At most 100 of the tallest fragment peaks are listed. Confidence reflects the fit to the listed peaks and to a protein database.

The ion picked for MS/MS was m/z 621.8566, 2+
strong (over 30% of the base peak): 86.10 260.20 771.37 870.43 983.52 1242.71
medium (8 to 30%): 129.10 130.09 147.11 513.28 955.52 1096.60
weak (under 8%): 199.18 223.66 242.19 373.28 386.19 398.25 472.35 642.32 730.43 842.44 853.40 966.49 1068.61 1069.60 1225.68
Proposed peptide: RLQDEEVILK 99%
Mass error: +0.6 ppm
Intensity explained: 98%
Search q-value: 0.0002
From protein: Biotin carboxylase (SMACR_09567, A0A8S8ZG96)
Species: Sordaria macrospora
Precursor neutral mass: 1241.699 Da
Annotation:
- L/I immonium, 86.10
- y1-H2O, 129.10
- y1-NH3, 130.09
- y1, 147.11
- y2-H2O, 242.19
- y2, 260.20
- y3, 373.28
- b6++, 386.19
- b3, 398.25
- y4, 472.35
- b4, 513.28
- b5, 642.32
- y6, 730.43
- b6, 771.37
- a7, 842.44
- b7-NH3, 853.40
- b7, 870.43
- a8, 955.52
- b8-NH3, 966.49
- b8, 983.52
- a9, 1068.61
- b9, 1096.60
- prec, 1242.71

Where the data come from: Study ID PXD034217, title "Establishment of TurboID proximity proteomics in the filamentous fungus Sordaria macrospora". Biological source: Sordaria macrospora. Conditions of this sample: material: mycelium; medium: Sordaria Westergaard's medium with 50 nM biotin and 40 mg/L arginine; time: 4 days growth; treatment: biotin boost 10 µM, 30 min; extract: biotin affinity purification (Strep-Tactin). Digestion: trypsin. Instrument for these spectra: Q Exactive HF. Charge deconvolution was applied to those fragments whose charge was readable.